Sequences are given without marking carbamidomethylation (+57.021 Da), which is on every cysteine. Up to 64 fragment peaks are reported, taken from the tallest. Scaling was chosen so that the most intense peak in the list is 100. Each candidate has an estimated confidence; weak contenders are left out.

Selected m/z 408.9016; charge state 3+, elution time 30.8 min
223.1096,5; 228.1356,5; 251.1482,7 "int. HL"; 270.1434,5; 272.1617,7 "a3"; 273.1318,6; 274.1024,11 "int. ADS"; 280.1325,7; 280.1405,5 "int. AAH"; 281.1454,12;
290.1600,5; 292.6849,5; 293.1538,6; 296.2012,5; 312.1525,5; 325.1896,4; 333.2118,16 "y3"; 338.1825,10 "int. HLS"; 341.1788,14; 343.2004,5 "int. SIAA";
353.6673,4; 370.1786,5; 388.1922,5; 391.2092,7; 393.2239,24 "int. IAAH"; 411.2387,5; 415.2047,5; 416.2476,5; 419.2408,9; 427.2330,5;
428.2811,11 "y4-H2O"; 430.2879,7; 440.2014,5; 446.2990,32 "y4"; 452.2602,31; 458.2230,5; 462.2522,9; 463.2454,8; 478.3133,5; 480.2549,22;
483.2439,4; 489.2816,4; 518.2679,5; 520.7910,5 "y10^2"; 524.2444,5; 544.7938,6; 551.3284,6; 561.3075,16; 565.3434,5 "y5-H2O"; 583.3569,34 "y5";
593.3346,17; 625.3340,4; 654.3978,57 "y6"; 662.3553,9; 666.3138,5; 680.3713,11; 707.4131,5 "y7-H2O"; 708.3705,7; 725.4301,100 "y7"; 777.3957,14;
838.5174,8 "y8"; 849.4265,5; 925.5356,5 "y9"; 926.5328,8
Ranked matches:
1) LADSIAAHLSVK, 0.99
Formula: C54H93N15O17
Monoisotopic mass: 1223.6874 Da
Precursor mass error: -3.6 ppm
Intensity explained: 50%
Cleavages seen: 8 of 11
Protein: Lon protease (lon, B8GX12)
Position in protein: 161-172
Taxon: Caulobacter vibrioides
Order taken from the database: L1-A2, S10-K12

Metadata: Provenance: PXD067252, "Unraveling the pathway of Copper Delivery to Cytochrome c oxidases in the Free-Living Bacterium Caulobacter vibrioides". Taxon: Caulobacter vibrioides NA1000. Experimental condition: strain: NA1000; material: whole cells. Proteins were subjected to digestion with trypsin. Acquisition was done on timsTOF Pro.